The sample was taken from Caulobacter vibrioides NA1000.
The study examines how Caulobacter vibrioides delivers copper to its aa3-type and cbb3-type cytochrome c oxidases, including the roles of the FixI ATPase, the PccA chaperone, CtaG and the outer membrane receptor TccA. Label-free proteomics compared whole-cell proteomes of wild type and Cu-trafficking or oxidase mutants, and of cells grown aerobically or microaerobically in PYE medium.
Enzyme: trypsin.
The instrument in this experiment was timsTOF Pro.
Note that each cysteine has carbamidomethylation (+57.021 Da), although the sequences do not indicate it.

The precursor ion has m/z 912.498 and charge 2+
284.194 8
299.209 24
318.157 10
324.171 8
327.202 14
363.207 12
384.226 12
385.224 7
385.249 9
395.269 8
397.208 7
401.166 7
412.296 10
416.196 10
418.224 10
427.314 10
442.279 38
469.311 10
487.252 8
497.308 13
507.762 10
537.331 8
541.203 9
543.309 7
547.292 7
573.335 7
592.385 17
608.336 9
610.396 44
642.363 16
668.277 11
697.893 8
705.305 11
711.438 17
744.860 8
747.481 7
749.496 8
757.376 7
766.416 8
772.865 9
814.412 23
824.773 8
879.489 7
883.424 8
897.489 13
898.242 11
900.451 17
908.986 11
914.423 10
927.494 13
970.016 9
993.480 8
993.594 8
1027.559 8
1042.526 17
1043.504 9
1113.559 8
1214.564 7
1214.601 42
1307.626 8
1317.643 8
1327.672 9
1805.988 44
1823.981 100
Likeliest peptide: GVGIGLITADIGDAEPAVR (99%)
Calculated mass: 1822.9789 Da; Cleavages seen: 11 of 18; Protein match: LysR-family transcriptional regulator (CCNA_02437, A0A0H3C926); Location: 237-255; Organism: Caulobacter vibrioides; Observed mass: 1822.981 Da
Fragment matches:
- prec, 1823.981
- b7, 610.396
- y12, 1214.601
- y4, 442.279
- a4, 299.209
- y8, 814.412
- b8, 711.438
- y10, 1042.526
- b7-H2O, 592.385
- y6, 642.363
- b4, 327.202
- y9, 927.494
- b10, 897.489
- b6, 497.308
- b5, 384.226
- a6, 469.311
- y13, 1327.672
- y11, 1113.559
- int DIGD, 401.166
- y7, 757.376
- b10-H2O, 879.489
- int EPAV, 397.208